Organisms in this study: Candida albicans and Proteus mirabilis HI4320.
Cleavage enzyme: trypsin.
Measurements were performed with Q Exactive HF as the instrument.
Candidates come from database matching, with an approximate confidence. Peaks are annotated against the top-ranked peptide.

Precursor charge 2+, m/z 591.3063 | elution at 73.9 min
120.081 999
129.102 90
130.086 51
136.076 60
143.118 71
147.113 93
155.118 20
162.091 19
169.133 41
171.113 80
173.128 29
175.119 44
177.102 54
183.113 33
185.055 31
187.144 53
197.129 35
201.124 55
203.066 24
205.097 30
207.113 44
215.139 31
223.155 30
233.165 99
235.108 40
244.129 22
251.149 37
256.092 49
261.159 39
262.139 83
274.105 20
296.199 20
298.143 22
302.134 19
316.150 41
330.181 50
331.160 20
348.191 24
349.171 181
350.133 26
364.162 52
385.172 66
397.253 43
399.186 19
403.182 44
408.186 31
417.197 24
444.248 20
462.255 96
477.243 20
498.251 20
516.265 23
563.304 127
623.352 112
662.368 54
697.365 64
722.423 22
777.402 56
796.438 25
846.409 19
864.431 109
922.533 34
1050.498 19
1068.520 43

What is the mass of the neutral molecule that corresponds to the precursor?
1180.598 Da, found by subtracting 1.00728 from the m/z and multiplying the difference by 2.

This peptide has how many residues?
11 residues.

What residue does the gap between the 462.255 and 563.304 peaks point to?
Here the gap is 101.049, a match for threonine (T) with its residue mass of 101.048.

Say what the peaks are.
| m/z | ion |
|---|---|
| 120.081 | imm. F |
| 129.102 | y(1)-H2O |
| 130.086 | y(1)-NH3 |
| 143.118 | a(2) |
| 147.113 | y(1) |
| 171.113 | b(2) |
| 173.128 | int(VT-CO) |
| 177.102 | int(GF-CO) |
| 183.113 | int(VT-H2O) |
| 185.055 | int(SD-H2O) |
| 187.144 | int(TL-CO) |
| 197.129 | int(TL-H2O) |
| 201.124 | int(VT) |
| 203.066 | int(SD) |
| 205.097 | int(GF) |
| 207.113 | int(FS-CO) |
| 215.139 | int(TL) |
| 235.108 | int(FS) |
| 244.129 | y(2)-H2O |
| 262.139 | y(2) |
| 302.134 | int(SDV) |
| 316.150 | int(DVT) |
| 331.160 | y(3)-H2O |
| 349.171 | y(3) |
| 350.133 | int(FSD) |
| 403.182 | int(SDVT) |
| 417.197 | int(TLSD) |
| 444.248 | y(4)-H2O |
| 462.255 | y(4) |
| 563.304 | y(5) |
| 662.368 | y(6) |
| 777.402 | y(7) |
| 864.431 | y(8) |
| 1068.520 | y(10) |

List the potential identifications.
LGFSDVTLSDK
Probability correct: 0.99
Further peaks fit a co-eluting peptide: LFSLVPEHLK/2 at m/z 591.85, with b(2) 261.159, b(3) 348.191, y(3) 397.253, y(5) 623.352, y(6) 722.423, y(8) 922.533